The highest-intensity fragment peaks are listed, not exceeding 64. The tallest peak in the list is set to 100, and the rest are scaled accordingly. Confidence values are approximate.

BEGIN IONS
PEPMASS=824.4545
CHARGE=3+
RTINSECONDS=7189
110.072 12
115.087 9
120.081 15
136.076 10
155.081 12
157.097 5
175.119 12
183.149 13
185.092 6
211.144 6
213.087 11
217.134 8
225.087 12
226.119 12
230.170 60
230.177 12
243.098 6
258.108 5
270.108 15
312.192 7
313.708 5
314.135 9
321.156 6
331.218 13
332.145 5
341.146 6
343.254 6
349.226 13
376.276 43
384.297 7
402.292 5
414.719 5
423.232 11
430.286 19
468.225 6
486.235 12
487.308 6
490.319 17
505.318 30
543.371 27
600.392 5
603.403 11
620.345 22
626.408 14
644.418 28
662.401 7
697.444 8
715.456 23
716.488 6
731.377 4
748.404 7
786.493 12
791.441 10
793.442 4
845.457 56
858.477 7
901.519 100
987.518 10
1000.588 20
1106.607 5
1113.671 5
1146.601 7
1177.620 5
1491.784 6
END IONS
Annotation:
376.276,y(1)
505.318,y(2)
620.345,y(3)
748.404,y(4)
845.457,y(5)
423.232,y(5)++
1146.601,y(8)
331.218,b(1)
430.286,b(2)
543.371,b(3)
644.418,b(4)
715.456,b(5)
786.493,b(6)
901.519,b(7)
1000.588,b(8)
1113.671,b(9)
487.308,y(2)-H2O
731.377,y(4)-NH3
414.719,y(5)-NH3++
626.408,b(4)-H2O
697.444,b(5)-H2O
402.292,a(2)
155.081,internal GP
183.149,internal LP-CO
185.092,internal PD-CO
211.144,internal LP
213.087,internal PD
226.119,internal PQ
258.108,internal AAD
270.108,internal PDG
341.146,internal PQD
120.081,imm. F
230.170,tag ion
Peptide: [+229.1629]-TVLTAADVLPDGPFPQDEK[+229.1629]
Probability correct: 0.99
Other candidates: n/a
PTMs: a TMT 6/10/11-plex tag on the N-terminus and a TMT 6/10/11-plex tag on K19
Calculated mass: 2470.3361 Da
Cleavages seen: 15 of 18
From protein: Coiled-coil domain-containing protein 134 (CCDC134, Q9H6E4)
Position in protein: 82-100
Precursor neutral mass: 2470.342 Da
Probably co-isolated: [+229.1629]-LEGLTDEINFLR (2+), giving y(1) 175.119, y(5) 662.401, y(6) 791.441, b(6) 858.477, b(7) 987.518, y(10) 1177.620

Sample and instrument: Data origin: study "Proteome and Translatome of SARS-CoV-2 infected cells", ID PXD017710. The sample was prepared from Homo sapiens. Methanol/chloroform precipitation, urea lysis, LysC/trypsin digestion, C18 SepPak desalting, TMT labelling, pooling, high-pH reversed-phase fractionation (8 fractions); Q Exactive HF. Experimental condition: run type: fraction series; material: cells; fraction: 4. Digestion was done with trypsin. Instrument: Q Exactive HF; fragmentation: HCD.